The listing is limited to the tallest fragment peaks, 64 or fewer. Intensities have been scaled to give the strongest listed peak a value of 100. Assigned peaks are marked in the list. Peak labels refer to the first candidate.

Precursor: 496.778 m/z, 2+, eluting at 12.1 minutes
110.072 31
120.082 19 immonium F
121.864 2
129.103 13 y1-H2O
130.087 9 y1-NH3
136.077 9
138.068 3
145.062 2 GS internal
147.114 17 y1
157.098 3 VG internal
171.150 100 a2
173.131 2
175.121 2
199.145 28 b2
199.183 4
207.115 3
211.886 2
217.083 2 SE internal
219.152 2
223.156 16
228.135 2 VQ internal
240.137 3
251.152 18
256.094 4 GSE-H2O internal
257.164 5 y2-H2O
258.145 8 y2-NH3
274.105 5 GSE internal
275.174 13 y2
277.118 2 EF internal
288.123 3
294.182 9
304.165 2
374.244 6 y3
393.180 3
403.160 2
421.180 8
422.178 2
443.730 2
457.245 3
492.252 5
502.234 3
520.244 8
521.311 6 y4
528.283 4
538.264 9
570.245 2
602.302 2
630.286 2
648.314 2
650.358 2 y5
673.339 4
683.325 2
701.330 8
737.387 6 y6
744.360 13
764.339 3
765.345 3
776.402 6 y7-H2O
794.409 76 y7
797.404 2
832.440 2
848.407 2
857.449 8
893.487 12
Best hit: VVGSEFVQK (99%)
PTMs: none | Molecular formula: C45H73N11O14 | Matched intensity: 60% | Cleavages seen: 7 of 8 | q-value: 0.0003 | Taxon: Homo sapiens | Precursor neutral mass: 991.541 Da
Apparently also in the isolation window: HLTDAYFK [z=2] - 251.15 -> b2; 294.18 -> y2; 457.25 -> y3; 528.28 -> y4; 538.26 -> b5; 701.33 -> b6; 744.36 -> y6; 857.45 -> y7

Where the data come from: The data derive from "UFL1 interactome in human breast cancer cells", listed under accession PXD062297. The sample material stems from Homo sapiens. Sample details: strain: MDA-MB-231; material: cells; genotype: stable expression of Flag-UFL1; treatment: MG132; anti-Flag pull-down of Flag-UFL1; time: 6 h MG132; extract: anti-Flag immunoprecipitate, in-gel tryptic digest. Cleavage enzyme: trypsin. The peptide ions were fragmented by HCD; the mass spectrometer was Q Exactive.